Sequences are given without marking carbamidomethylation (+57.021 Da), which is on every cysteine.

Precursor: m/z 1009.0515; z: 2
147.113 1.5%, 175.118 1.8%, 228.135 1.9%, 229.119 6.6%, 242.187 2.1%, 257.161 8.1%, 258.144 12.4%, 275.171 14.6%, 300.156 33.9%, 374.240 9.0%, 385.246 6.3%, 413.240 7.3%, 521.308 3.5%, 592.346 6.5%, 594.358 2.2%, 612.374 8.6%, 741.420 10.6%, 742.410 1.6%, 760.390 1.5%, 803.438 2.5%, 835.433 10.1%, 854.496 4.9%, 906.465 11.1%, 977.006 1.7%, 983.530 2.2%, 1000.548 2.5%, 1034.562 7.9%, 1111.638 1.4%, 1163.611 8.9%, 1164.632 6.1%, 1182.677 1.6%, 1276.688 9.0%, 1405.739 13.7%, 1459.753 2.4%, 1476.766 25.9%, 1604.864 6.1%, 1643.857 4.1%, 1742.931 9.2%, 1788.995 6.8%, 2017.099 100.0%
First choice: LDALKAEIEKAGGEAFVQK (near certain)
Modified residues: none
Molecular formula: C90H149N23O29
Error: -0.4 ppm
Bond coverage: 15 of 18
Protein: Putative oxidoreductase, short chain dehydrogenase/reductase family (NVIE_018500, A0A060HKU4)
Precursor neutral mass: 2016.088 Da
Matched peaks:
precursor 2017.099
b3 300.156
y14 1476.766
y2 275.171
y13 1405.739
y2-NH3 258.144
y9 906.465
b7 741.420
y8 835.433
b17 1742.931
y12 1276.688
y3 374.240
y11 1163.611
b6 612.374
y2-H2O 257.161
y10 1034.562
b4 413.240
y17 1788.995
b2 229.119
y5 592.346
a4 385.246
y15 1604.864
b8 854.496
b16 1643.857
y4 521.308
precursor-NH3^2 1000.548
y14-NH3 1459.753
b6-H2O 594.358
b9 983.530
internal LK 242.187
internal VQ 228.135
b11 1182.677
y1 147.113
y7-H2O 760.390
b10 1111.638

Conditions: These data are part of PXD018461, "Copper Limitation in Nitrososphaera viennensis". Taxonomy: Nitrososphaera viennensis EN76. The sample: strain: EN76; material: cells; treatment: copper limitation (TETA chelator); time: 13 days; extract: TRIzol protein extract. The proteins were cleaved with trypsin. Mass spectrometer used: Q Exactive Plus. The peak lists were processed by MaxQuant, which moves fragments of known charge to their 1+ m/z.